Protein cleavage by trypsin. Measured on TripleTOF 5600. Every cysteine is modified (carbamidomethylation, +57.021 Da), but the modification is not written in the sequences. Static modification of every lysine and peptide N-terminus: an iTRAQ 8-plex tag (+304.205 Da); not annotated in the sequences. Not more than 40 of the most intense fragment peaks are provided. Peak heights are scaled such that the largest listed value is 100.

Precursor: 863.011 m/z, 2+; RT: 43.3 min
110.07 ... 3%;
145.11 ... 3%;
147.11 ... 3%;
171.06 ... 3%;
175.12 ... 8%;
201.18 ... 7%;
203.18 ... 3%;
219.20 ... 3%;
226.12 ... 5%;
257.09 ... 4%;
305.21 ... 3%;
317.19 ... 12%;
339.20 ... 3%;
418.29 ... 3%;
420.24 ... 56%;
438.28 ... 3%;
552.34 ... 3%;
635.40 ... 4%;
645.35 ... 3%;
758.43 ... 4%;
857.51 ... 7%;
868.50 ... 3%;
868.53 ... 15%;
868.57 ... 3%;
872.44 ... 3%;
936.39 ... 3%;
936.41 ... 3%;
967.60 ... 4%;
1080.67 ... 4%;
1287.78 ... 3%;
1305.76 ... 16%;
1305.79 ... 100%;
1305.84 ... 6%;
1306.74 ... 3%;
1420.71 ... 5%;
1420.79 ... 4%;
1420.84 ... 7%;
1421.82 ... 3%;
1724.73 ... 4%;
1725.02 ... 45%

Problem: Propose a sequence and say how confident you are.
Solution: DPQLVPILIDAAR
Match confidence: high, 99%
Other possibilities: nothing close

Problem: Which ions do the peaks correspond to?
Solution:
175.12 y1
226.12 int(PQ)
317.19 y3
339.20 int(PQL)
420.24 b1
552.34 int(PILID)
645.35 b3
758.43 b4
857.51 b5
868.53 y8
967.60 y9
1080.67 y10
1287.78 y12-H2O
1305.79 y12
1725.02 precursor

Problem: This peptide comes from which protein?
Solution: Sterol-4-alpha-carboxylate 3-dehydrogenase, decarboxylating (Nsdhl, Q9R1J0), residues 197 to 209.

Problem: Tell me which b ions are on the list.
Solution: b1, b3, b4 and b5.

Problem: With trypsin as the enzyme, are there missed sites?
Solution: None.